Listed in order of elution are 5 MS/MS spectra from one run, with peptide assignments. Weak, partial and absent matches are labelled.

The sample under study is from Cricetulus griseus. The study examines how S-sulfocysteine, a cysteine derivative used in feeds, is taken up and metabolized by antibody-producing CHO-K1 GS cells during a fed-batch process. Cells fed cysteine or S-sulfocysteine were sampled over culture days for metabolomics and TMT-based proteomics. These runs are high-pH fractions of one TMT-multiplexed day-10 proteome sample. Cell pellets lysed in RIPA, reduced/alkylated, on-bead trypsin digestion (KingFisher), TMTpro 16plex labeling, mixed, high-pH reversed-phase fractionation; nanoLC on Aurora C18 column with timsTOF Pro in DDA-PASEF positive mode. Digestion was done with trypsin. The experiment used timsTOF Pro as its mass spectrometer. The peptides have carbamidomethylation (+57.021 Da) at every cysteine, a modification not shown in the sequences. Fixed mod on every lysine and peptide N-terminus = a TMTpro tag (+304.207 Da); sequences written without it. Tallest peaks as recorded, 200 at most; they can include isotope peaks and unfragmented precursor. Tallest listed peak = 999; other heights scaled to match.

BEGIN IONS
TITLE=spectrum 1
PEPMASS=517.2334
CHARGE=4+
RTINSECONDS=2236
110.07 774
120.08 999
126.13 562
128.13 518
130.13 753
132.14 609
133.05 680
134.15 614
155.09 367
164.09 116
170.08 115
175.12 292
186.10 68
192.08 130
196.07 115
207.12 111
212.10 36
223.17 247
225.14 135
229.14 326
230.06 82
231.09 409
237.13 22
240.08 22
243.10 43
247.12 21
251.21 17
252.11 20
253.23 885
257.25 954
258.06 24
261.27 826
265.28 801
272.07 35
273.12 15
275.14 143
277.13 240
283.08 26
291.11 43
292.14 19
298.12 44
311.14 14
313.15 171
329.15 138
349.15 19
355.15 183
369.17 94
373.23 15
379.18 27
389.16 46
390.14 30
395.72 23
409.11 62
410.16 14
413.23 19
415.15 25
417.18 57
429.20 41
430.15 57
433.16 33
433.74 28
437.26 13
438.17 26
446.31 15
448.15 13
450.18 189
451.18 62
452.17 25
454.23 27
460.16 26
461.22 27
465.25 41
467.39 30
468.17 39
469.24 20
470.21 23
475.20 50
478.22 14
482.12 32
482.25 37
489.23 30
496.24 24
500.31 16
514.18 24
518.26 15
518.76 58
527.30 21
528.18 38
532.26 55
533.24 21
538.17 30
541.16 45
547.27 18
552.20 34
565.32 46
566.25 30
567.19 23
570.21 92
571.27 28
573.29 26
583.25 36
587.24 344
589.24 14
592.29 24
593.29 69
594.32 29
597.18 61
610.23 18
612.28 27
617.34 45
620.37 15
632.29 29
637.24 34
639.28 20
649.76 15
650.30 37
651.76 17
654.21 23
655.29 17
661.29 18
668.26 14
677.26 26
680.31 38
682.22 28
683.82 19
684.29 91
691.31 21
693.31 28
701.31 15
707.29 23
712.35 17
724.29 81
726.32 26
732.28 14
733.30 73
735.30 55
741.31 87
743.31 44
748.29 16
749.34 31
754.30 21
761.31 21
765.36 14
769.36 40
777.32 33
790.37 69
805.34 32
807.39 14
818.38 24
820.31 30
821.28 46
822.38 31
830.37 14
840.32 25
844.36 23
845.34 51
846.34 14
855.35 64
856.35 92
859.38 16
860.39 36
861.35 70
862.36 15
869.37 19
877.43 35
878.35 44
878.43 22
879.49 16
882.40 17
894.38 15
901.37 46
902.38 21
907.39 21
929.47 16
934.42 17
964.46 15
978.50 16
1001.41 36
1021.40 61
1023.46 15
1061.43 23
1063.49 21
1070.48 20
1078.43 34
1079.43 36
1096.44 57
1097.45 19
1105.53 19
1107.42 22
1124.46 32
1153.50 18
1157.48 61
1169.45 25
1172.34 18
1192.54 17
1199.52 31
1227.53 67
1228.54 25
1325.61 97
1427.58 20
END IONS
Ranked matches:
- CQCRPGFDGPHCDR (0.99)
Peak annotations: immonium H 110.07, immonium F 120.08, reporter 126.13, reporter 128.13, reporter 130.13, reporter 132.14, reporter 134.15, y1 175.12, y2-NH3 273.12, int. GPH 292.14, int. PGFD 417.18, y3-NH3 433.16, a1 437.26, y3 450.18, y3 iso1 451.18, int. GPHC 452.17, b1 465.25, b6(2+) 532.26, a2 565.32, y4-NH3 570.21, y4 587.24, y5 684.29, y6-NH3 724.29, y6 741.31, y7 856.35, y10 1157.48, b8 1325.61

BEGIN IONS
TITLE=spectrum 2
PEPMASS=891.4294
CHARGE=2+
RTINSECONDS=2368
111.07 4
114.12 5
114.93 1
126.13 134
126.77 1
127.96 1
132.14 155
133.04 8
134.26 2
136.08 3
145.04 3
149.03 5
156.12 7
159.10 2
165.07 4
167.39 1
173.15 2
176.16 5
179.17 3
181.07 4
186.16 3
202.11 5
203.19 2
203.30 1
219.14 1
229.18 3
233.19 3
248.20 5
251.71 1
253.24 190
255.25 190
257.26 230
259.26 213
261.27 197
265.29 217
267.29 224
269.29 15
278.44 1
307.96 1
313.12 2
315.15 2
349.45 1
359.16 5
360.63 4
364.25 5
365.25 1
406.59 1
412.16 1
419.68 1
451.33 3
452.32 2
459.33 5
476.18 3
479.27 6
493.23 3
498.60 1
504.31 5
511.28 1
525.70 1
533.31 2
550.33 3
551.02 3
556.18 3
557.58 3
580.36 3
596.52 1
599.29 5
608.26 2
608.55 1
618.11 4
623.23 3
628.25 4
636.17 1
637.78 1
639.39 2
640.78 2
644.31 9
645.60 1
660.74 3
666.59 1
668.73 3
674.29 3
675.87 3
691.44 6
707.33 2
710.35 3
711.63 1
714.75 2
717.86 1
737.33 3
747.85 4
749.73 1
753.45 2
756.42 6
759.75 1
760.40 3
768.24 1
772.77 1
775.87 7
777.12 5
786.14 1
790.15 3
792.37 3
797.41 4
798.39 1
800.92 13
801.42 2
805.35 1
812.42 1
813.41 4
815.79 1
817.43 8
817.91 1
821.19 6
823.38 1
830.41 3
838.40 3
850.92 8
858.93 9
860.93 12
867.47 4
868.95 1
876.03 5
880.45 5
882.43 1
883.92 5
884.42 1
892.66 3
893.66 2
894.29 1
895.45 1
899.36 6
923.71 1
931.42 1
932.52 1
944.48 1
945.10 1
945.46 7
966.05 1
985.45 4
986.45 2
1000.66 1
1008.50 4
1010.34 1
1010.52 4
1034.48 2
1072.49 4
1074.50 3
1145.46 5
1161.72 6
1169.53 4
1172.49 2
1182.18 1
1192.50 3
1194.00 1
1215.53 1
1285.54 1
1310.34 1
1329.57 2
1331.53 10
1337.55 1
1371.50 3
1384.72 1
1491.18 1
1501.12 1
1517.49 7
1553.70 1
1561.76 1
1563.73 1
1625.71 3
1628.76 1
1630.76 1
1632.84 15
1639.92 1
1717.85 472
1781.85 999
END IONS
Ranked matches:
- SSACQM(ox)CGEK (0.60)
Peak annotations: reporter 126.13, reporter 132.14, immonium C(cam) 133.04, a1 364.25, a1 iso1 365.25, y1 451.33, b2 479.27, b3 550.33, y2 580.36, y7-NH3(2+) 608.26, b4 710.35, y4 797.41, b5 838.40, y5-CH4SO 880.45, precursor-H2O(2+) 882.43, b6 985.45, b6 iso1 986.45, y6 1072.49, b7 1145.46, y7-NH3 1215.53, b9 1331.53, precursor 1781.85

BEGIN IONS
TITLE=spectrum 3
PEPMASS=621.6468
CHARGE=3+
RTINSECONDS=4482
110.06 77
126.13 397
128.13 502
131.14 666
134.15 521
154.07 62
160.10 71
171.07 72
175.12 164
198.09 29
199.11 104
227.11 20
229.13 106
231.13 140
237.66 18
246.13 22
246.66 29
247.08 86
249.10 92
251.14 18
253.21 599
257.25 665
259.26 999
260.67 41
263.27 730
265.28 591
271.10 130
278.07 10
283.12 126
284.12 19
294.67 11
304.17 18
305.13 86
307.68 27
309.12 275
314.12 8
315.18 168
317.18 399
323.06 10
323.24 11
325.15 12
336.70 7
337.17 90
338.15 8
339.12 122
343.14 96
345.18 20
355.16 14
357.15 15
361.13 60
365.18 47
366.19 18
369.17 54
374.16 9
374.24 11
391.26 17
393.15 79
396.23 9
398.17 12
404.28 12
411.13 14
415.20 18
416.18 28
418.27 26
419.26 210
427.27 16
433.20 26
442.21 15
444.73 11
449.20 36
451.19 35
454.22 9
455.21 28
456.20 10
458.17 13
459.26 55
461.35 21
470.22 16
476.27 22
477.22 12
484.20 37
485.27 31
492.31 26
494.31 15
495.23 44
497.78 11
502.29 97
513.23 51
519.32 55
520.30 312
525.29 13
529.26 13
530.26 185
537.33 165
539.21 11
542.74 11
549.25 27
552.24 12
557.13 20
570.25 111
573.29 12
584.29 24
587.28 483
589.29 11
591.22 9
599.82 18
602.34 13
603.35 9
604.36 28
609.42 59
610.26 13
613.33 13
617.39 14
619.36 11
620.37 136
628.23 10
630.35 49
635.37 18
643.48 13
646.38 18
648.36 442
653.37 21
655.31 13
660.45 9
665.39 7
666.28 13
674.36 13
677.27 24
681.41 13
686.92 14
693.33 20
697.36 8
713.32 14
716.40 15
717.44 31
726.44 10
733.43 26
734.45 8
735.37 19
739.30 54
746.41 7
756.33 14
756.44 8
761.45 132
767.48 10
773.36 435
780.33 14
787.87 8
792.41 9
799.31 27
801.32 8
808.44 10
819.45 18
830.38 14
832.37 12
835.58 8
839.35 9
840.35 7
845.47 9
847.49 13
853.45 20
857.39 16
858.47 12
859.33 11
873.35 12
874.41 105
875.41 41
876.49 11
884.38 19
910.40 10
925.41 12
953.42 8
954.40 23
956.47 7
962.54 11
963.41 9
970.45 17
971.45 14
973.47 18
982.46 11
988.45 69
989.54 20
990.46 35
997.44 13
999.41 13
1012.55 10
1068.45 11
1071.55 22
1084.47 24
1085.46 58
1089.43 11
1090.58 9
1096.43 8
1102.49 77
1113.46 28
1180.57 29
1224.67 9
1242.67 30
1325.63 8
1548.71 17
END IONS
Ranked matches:
- NTQINNTWGPEER (0.99)
Peak annotations: reporter 126.13, reporter 128.13, reporter 131.14, reporter 134.15, y1 175.12, int. GPE 284.12, y2 304.17, a1 391.26, y3-NH3 416.18, b1 419.26, y3 433.20, int. TWGP 442.21, a2 492.31, b2-H2O 502.29, y4-NH3 513.23, b2 520.30, y4 530.26, y9-H2O(2+) 542.74, y5-NH3 570.25, y5 587.28, b3-H2O 630.35, b3 648.36, y6-NH3 756.33, b4 761.45, y6 773.36, y7-NH3 857.39, b5-NH3 858.47, y7 874.41, y7 iso1 875.41, y8-H2O 970.45, y8-H2O iso1 971.45, y8 988.45, b6 989.54, y9-H2O 1084.47, y9-NH3 1085.46, b7 1090.58, y9 1102.49, y11-H2O 1325.63

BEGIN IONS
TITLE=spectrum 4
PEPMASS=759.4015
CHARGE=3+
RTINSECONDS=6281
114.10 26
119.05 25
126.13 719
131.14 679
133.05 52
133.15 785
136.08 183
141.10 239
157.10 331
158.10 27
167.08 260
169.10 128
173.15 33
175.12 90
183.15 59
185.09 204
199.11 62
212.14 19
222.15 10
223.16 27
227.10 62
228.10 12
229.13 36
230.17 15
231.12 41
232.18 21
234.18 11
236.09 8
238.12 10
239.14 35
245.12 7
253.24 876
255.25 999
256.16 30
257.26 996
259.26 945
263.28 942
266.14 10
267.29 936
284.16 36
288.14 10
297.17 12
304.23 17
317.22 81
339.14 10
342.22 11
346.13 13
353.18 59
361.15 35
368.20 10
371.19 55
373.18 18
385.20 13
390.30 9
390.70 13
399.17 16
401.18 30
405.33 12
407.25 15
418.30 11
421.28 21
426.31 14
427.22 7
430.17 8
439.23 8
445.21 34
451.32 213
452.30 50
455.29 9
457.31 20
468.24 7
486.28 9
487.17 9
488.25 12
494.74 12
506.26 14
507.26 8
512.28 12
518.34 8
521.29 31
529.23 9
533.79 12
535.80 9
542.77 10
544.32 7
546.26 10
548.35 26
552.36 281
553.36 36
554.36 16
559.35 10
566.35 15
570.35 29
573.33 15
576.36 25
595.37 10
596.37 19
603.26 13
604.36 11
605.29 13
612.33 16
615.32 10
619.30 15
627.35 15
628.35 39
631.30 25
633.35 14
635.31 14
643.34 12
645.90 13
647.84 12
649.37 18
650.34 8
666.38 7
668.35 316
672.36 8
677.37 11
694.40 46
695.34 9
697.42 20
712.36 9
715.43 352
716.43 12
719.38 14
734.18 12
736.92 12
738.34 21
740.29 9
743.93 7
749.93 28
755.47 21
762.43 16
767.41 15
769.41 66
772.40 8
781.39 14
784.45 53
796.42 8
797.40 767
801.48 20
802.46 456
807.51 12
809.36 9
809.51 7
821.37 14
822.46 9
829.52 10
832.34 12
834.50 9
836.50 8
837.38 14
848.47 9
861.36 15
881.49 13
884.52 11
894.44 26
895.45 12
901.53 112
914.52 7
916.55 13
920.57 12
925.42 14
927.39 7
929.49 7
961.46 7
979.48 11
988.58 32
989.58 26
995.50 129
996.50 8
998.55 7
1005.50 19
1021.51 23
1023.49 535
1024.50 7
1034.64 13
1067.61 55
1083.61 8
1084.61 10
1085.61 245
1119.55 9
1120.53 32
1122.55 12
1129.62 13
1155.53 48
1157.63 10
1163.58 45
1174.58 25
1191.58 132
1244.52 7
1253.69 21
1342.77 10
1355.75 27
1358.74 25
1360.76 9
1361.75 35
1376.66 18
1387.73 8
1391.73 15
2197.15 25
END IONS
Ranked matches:
- FTDEPEPAPSVSYTK (0.99)
Peak annotations: reporter 126.13, reporter 131.14, reporter 133.15, immonium Y 136.08, int. PSV 284.16, int. PAPS 353.18, int. PSVS 371.19, y1 451.32, y2 552.36, y9(2+) 627.35, b3-H2O 650.34, b3 668.35, y3-H2O 697.42, y3 715.43, y3 iso1 716.43, a4 769.41, y4-H2O 784.45, y12-NH3(2+) 796.42, b4 797.40, y4 802.46, b5 894.44, b5 iso1 895.45, y5 901.53, a6 995.50, a6 iso1 996.50, b6-H2O 1005.50, b6 1023.49, b6 iso1 1024.50, y7-H2O 1067.61, y7 1085.61, b7 1120.53, a8 1163.58, b8 1191.58, y9 1253.69

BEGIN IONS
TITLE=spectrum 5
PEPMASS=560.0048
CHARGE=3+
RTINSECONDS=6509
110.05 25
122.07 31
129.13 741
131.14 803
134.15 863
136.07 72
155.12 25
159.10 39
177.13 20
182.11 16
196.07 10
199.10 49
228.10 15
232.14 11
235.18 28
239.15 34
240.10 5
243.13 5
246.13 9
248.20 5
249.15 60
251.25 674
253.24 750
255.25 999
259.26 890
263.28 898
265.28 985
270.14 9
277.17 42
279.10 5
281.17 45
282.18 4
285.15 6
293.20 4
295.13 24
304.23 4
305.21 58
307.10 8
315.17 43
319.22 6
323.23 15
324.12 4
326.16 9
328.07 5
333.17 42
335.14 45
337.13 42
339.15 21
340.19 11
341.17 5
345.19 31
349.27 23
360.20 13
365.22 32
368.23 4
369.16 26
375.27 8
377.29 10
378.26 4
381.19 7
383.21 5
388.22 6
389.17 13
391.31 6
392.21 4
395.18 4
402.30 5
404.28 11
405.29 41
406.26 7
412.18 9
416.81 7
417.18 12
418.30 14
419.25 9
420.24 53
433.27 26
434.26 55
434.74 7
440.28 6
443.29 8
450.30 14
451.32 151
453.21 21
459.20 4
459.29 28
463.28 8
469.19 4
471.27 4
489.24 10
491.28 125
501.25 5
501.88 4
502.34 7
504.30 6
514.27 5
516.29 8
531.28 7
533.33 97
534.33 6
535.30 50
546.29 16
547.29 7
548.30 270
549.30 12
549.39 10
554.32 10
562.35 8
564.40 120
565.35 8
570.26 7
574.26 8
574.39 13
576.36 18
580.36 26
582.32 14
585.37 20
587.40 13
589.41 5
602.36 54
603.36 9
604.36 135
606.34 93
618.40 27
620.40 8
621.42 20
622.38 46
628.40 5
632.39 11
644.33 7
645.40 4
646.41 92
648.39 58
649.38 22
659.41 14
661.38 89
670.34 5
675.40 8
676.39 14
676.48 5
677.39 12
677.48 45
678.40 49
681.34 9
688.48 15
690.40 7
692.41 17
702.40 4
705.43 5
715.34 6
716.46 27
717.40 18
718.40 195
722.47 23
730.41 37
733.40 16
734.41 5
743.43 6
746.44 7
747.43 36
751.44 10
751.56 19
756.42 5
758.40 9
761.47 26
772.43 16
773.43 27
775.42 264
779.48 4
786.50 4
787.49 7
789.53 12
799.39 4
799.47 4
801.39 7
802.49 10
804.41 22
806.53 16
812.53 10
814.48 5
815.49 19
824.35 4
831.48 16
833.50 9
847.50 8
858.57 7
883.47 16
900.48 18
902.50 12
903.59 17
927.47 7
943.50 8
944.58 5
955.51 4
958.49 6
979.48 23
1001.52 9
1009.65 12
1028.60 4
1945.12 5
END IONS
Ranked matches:
- QDLNPELLK (0.90)
Peak annotations: reporter 129.13, reporter 131.14, reporter 134.15, tag ion 305.21, b1 433.27, y5-H2O(2+) 443.29, y1 451.32, b2-NH3 531.28, b2 548.30, b2 iso1 549.30, y2 564.40, b3 661.38, y3 677.48, a4 747.43, b4-NH3 758.40, b4 775.42, y4 806.53, y5 903.59, b6 1001.52
Likely also present: TAEAVQGLLEQGR [z=3] - y2 232.14, y4 489.24, b3 606.34, y7 772.43, y8 900.48